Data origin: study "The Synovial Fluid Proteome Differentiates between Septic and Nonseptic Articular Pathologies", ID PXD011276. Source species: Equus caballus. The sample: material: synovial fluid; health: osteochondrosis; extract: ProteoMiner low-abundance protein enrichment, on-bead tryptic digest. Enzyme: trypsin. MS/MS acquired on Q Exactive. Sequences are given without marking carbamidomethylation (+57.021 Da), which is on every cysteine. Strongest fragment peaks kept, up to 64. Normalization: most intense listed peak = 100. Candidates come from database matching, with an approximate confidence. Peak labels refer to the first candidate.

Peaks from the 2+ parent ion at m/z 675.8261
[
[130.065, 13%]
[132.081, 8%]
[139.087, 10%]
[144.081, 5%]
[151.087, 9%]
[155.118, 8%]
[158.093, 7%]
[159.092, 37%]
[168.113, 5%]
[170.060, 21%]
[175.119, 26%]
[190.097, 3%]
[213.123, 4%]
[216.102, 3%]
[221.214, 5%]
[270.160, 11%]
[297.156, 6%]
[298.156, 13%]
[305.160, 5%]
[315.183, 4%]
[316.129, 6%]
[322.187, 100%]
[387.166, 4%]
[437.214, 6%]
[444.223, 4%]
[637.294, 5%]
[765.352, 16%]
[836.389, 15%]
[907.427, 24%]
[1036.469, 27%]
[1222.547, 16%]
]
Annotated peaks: 175.12 y_1, 322.19 y_2, 437.21 y_3, 637.29 y_5, 765.35 y_7, 836.39 y_8, 907.43 y_9, 1036.47 y_10, 1222.55 y_11, 315.18 b_2, 444.22 b_3, 158.09 y_1-17, 305.16 y_2-17, 298.16 b_2-17, 316.13 int(WE), 387.17 int(WEA), 159.09 immonium W
Suggested sequence: KWEAAGAAEDFR
Confidence: 99%
Could also be: n/a
Chemical formula: C60H87N17O19
Mass error: +0.9 ppm
Taxon: Equus caballus
Observed mass: 1349.638 Da
Order not fixed by the main ion series: G6-A7, A8-E9